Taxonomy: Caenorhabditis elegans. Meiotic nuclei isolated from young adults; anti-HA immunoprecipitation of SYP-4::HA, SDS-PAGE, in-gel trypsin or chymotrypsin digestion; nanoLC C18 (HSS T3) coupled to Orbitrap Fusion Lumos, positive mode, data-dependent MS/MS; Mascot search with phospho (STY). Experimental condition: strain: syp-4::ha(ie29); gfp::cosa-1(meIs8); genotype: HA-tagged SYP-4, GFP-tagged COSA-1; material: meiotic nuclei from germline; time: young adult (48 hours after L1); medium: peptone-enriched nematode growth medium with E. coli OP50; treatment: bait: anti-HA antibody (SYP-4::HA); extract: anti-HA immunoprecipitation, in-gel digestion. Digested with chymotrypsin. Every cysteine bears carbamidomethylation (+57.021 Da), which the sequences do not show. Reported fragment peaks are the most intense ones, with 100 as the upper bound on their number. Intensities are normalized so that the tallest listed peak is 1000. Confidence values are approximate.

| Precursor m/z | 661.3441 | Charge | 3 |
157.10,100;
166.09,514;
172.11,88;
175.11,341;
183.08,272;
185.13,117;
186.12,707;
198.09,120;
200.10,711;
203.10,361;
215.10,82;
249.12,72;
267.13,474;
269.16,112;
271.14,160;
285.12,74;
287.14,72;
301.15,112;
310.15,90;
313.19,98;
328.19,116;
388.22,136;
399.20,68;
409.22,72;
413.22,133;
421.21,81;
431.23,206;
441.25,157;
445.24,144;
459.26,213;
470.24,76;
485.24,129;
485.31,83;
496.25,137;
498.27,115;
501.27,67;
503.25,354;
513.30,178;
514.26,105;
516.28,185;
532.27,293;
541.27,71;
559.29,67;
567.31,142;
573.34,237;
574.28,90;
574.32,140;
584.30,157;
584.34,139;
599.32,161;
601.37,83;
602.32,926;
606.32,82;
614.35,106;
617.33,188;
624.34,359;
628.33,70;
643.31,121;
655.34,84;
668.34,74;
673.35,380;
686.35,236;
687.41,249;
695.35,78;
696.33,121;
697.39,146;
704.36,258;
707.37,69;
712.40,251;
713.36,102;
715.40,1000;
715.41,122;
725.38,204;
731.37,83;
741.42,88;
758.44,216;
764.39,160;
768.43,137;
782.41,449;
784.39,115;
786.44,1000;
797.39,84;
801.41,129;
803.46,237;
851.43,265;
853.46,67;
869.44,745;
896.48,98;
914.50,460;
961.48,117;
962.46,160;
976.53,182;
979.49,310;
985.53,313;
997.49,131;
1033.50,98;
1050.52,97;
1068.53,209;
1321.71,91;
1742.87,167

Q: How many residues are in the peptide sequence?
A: The peptide has 20 residues.

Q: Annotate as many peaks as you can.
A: 166.09: y1+ +F, 267.13: y2+ +T, 567.31: y5+ +KTA, 624.34: y6+ +G, 725.38: y7+ +T, 782.41: y8+ +G, 869.44: y9+ +S, 997.49: y10+ +Q, 1068.53: y11+ +A, 203.10: b2+ +TT, 388.22: b4+ +GK, 503.25: b5+ +D, 602.32: b6+ +V, 715.40: b7+ +I, 786.44: b8+ +A, 914.50: b9+ +Q, 985.53: b10+ +A, 249.12: y2-H2O+, 421.21: y4-H2O+, 606.32: y6-H2O+, 707.37: y7-H2O+, 764.39: y8-H2O+, 851.43: y9-H2O+, 979.49: y10-H2O+, 1050.52: y11-H2O+, 485.24: b5-H2O+, 584.30: b6-H2O+, 697.39: b7-H2O+, 768.43: b8-H2O+, 896.48: b9-H2O+, 175.11: a2+, 574.32: a6+, 687.41: a7+, 758.44: a8+, 655.34: p-H2O+++, 172.11: int AQ-CO, 185.13: int IA, 186.12: int GK, 200.10: int AQ, 215.10: int DV, 271.14: int AQA, 287.14: int AQS, 301.15: int GKD, 313.19: int IAQ, 328.19: int DVI, 399.20: int AQAQ

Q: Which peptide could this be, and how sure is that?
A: TTGKDVIAQAQSGTGKTATF, high, 99%

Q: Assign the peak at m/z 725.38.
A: m/z 725.38: y7+, the last 7 residues (TGKTATF), charge 1+.

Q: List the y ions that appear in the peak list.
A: y1, y2, y5, y6, y7, y8, y9, y10 and y11.

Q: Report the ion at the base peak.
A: m/z 715.40 is labelled b7+, which refers to the first 7 residues (TTGKDVI), charge 1+.